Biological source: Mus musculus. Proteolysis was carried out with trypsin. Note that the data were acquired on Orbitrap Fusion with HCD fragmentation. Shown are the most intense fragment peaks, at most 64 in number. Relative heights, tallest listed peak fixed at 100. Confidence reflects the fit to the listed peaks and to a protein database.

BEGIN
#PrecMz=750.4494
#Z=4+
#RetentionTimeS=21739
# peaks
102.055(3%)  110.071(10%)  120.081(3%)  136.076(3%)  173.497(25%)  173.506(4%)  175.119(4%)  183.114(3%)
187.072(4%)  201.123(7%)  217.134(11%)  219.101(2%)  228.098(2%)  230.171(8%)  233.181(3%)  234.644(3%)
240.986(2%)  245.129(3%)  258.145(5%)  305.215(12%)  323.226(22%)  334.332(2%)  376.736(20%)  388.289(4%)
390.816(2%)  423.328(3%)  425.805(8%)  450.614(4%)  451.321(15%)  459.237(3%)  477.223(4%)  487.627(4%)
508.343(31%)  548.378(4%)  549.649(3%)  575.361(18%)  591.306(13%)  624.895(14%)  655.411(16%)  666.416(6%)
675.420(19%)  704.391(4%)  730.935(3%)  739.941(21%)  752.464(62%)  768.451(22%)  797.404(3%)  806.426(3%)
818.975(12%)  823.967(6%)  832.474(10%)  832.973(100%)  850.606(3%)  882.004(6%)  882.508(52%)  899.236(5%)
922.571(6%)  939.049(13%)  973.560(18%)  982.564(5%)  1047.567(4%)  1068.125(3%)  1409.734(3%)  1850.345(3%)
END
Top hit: [TMTpro]-K[TMTpro]LPSDVTEGEVISLGLPFGK[TMTpro]
Chance of being right: 99%
Alternative assignments: none
Formula: C119[13C]21H231N25[15N]6O39
Error: +3.8 ppm
Matched intensity: 73%
From protein: Polypyrimidine tract-binding protein 1 (Ptbp1, P17225)
Position in protein: 64-83
Order taken from the database: K1-L2, P3-D5, G15-L16
Peak assignments:
mz,ion
102.055,E immonium
120.081,F immonium
183.114,internal-VT-H2O
187.072,internal-EG
201.123,internal-VT
217.134,internal-PF-CO
245.129,internal-PF
258.145,internal-SLG
305.215,tag ion
376.736,y4²⁺
425.805,b2²⁺
451.321,y1
508.343,y2
575.361,b5²⁺
624.895,b6²⁺
655.411,y3
666.416,b7-H2O²⁺
675.420,b7²⁺
730.935,b8-H2O²⁺
739.941,b8²⁺
752.464,y4
768.451,b9²⁺
823.967,b10-H2O²⁺
832.973,b10²⁺
850.606,b2
882.508,b11²⁺
922.571,y6
939.049,b12²⁺
973.560,b13-H2O²⁺
982.564,b13²⁺